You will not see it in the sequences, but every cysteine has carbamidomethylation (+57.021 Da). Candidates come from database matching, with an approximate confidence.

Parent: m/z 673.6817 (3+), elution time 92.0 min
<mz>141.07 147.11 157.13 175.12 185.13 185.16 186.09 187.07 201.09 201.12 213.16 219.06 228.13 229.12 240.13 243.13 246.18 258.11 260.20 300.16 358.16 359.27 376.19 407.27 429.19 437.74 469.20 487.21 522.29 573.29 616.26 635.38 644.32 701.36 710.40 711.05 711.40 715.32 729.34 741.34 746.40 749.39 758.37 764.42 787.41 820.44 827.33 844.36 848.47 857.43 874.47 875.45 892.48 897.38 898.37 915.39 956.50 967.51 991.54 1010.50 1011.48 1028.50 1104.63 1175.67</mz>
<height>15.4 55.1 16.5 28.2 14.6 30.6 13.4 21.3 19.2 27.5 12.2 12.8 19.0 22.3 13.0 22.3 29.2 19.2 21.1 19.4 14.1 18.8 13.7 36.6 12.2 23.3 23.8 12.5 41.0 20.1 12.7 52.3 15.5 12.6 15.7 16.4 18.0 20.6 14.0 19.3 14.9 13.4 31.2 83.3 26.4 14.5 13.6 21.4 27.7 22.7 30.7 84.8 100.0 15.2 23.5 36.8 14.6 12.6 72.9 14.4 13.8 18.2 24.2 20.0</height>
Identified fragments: 892.48: y7; 875.45: y7-NH3; 764.42: y6; 991.54: y8; 147.11: y1; 635.38: y5; 522.29: y4; 407.27: y3; 874.47: y7-H2O; 185.16: internal LV-CO; 201.12: internal DL-CO; 787.41: y14-NH3++; 1104.63: y9; 437.74: y7-H2O++; 229.12: internal DL; 243.13: internal LE; 844.36: b8; 187.07: b2; 260.20: y2; 715.32: b7; 1175.67: y10; 300.16: b3; 201.09: internal AE; 258.11: internal QE; 228.13: internal VQ; 1028.50: b10; 157.13: internal AL-CO; 746.40: y6-H2O; 185.13: internal AL; 358.16: internal DLE; 376.19: internal IDF; 186.09: internal NA; 213.16: internal LV; 429.19: b4
Candidate: ADLETNAEALVQEIDFLK, 0.99
Theoretical neutral mass: 2018.0208 Da
Mass error: +1.2 ppm
Bonds covered: 14 of 17
Protein: Keratin, type II cuticular Hb2 (KRT82, Q9NSB4)
Protein's organism: Homo sapiens
Neutral mass: 2018.023 Da

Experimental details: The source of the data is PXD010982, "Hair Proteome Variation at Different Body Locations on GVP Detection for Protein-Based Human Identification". Sample: Homo sapiens. Sample conditions: material: hair. Protein cleavage by trypsin. Tandem mass spectra were obtained on Q Exactive by means of HCD fragmentation.